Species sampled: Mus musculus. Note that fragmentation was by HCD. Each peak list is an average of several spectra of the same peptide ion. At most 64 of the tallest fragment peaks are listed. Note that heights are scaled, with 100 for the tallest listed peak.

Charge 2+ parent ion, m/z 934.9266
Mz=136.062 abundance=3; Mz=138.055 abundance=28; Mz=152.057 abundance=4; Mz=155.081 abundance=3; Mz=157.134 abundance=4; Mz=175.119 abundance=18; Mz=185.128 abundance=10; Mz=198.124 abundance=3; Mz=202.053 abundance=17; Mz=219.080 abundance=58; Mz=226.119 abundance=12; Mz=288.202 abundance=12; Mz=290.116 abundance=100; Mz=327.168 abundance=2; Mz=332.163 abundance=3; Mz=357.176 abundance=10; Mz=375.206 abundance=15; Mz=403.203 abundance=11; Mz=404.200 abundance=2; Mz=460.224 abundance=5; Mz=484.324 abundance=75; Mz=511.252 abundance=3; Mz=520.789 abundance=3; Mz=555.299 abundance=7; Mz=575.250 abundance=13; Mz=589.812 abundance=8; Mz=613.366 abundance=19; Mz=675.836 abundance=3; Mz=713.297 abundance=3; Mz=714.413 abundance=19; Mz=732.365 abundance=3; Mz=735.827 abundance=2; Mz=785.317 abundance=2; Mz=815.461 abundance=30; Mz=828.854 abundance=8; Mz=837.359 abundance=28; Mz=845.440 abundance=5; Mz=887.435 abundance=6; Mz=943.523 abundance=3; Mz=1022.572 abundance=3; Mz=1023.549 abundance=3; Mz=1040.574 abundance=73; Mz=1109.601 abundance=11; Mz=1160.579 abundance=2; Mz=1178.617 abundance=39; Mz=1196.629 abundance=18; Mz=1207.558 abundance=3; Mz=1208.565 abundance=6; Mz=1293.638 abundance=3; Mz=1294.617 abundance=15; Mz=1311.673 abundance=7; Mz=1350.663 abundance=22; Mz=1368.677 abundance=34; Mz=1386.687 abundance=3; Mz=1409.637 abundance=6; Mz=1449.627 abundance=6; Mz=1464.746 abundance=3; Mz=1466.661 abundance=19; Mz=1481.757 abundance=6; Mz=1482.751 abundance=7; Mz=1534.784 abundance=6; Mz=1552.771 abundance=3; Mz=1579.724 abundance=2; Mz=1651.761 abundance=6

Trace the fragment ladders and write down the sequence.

Precursor at m/z 934.9266 and 2+, hence neutral mass 1867.839 Da.

The y ladder begins at 19.018 (water plus a proton) and is read from the C-terminus:
y1 175.119: +156.101 = R
y2 288.202: +113.083 = L/I
y4 484.324: +196.122 = a gap that may be P + V (this step gives no order)
y5 613.366: +129.042 = E
y6 714.413: +101.047 = T
y7 815.461: +101.048 = T
y8 943.523: +128.062 = Q
y9 1040.574: +97.051 = P
y10 1207.558: +166.984 = S(+79.97)
y12 1409.637: +202.079 = a gap that may be A + M, or C + V, or T + T (this step gives no order)
y13 1466.661: +57.024 = G
Subtracting the last y ion from MH+: 402.18 = an unassigned stretch

b ladder from the N-terminus, baseline proton = 1.007:
b2 219.080: +218.073 = a gap that may be A + M(+15.99), or M + S (this step gives no order)
b3 290.116: +71.036 = A
b4 403.203: +113.087 = L/I
b5 460.224: +57.021 = G
b6 575.250: +115.026 = D

The complement of y 1207.558 lies 87.05 from b 575.250: S

The steps fix <218.073>ALGDSS[Phospho]PQTTE<196.122>LR, where a mass stands for residues that they leave open. Each L may be isoleucine.

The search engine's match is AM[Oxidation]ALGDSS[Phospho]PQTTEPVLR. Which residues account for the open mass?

218.073: AM[Oxidation], 218.073 by calculation
196.122: PV, 196.121 by calculation
The whole peptide comes to 1867.839 Da, against 1867.839 measured.

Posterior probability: 99%
Peak identities: y1+ 175.119, y2+ 288.202, y4+ 484.324, y5+ 613.366, y6+ 714.413, y7+ 815.461, y8+ 943.523, y9+ 1040.574, y9++ 520.789, y10+ 1207.558, y11+ 1294.617, y12+ 1409.637, y13+ 1466.661, y14+ 1579.724, b2+ 219.080, b3+ 290.116, b4+ 403.203, b5+ 460.224, b6+ 575.250, y9-H2O+ 1022.572, y9-NH3+ 1023.549, y10-H3PO4+ 1109.601, y10-H3PO4++ 555.299, y11-H3PO4+ 1196.629, y12-H3PO4+ 1311.673, y13-H3PO4+ 1368.677, y13-NH3+ 1449.627, y14-H3PO4+ 1481.757, y15-H3PO4+ 1552.771, b2-CH4SO+ 155.081, b3-CH4SO+ 226.119, b6-CH4SO+ 511.252, a4+ 375.206, internal AL-CO 157.134, internal AL 185.128, internal PQT 327.168, internal M[Oxidation]AL 332.163, internal ALGD 357.176, b4+ M+1 404.200, y14-H3PO4+ M+1 1482.751